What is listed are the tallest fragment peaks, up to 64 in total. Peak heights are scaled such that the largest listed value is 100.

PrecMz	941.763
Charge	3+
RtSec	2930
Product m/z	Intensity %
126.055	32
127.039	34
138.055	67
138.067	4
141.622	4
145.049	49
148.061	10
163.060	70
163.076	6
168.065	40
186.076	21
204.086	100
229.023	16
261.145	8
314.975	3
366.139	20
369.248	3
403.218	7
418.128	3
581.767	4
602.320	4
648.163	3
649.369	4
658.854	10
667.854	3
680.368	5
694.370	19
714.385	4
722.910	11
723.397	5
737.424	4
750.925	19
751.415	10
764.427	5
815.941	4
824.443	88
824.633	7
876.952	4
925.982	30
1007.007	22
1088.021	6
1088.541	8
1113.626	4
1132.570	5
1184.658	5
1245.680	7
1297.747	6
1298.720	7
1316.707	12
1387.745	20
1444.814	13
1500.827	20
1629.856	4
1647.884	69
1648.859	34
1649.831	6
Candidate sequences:
1) KN[Glycan:HexNAc2Hex6]STKQEILAALE	very likely, 90%
Modified residues: an N-glycan of composition HexNAc2Hex6 on N2
Elemental formula: C114H195N19O62
Share of listed intensity explained: 56%
Bonds covered: 5 of 12
Species: Homo sapiens
Measured neutral mass: 2822.267 Da
Stretches of unproven order: N2-L9
Annotation:
m/z 138.055: ox HexNAc fragment
m/z 148.061: y1
m/z 168.065: ox HexNAc-2H2O
m/z 186.076: ox HexNAc-H2O
m/z 204.086: ox HexNAc
m/z 261.145: y2
m/z 366.139: ox HexHexNAc
m/z 369.248: int ILAA
m/z 403.218: y4
m/z 649.369: b12²⁺
m/z 658.854: y12²⁺
m/z 722.910: Y0²⁺
m/z 824.443: Y1²⁺
m/z 925.982: Y2²⁺
m/z 1007.007: Y3²⁺
m/z 1088.021: Y4²⁺
m/z 1113.626: b10
m/z 1184.658: b11
m/z 1297.747: b12
m/z 1316.707: y12
m/z 1444.814: Y0
m/z 1647.884: Y1

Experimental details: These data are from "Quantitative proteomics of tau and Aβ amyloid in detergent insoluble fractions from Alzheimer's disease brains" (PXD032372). Sample species: Homo sapiens. Peptides were produced with Lys-N as the protease. Spectra were acquired by HCD fragmentation; the instrument was Orbitrap Eclipse.